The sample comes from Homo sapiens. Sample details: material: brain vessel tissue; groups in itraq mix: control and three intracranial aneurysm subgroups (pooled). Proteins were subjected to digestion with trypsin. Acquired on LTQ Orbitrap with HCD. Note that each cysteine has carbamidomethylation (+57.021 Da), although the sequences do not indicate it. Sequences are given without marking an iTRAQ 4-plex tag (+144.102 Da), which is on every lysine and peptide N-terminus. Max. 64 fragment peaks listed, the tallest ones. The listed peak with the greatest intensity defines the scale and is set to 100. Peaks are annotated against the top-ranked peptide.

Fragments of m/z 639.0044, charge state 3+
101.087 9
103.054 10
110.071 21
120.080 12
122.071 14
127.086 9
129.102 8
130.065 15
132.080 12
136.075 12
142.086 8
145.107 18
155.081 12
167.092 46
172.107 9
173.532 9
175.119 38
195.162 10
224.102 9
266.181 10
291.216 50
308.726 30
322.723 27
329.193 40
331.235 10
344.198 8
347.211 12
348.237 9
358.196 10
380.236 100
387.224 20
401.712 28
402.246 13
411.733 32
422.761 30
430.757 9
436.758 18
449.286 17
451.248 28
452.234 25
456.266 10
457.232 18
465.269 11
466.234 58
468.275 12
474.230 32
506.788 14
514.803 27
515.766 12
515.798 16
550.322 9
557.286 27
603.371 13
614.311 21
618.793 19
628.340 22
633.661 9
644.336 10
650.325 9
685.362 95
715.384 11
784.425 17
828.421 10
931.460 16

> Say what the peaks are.
y1 +R at 175.119, y3 +PG at 329.193, y6 +GLE at 628.340, y7 +G at 685.362, y8 +V at 784.425, b5 at 715.384, b5^2+ at 358.196, b6^2+ +S at 401.712, b7 +E at 931.460, b7^2+ at 466.234, b8^2+ +V at 515.766, b11^2+ +TVG at 644.336, b7-H2O^2+ at 457.232, b9-H2O^2+ at 557.286, tag ion at 145.107

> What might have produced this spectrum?
VRGEESEVTVGGLEPGR
How sure: 99%

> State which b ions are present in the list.
b5, b6, b7, b8 and b11.

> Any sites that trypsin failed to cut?
Uncut after R2; total 1.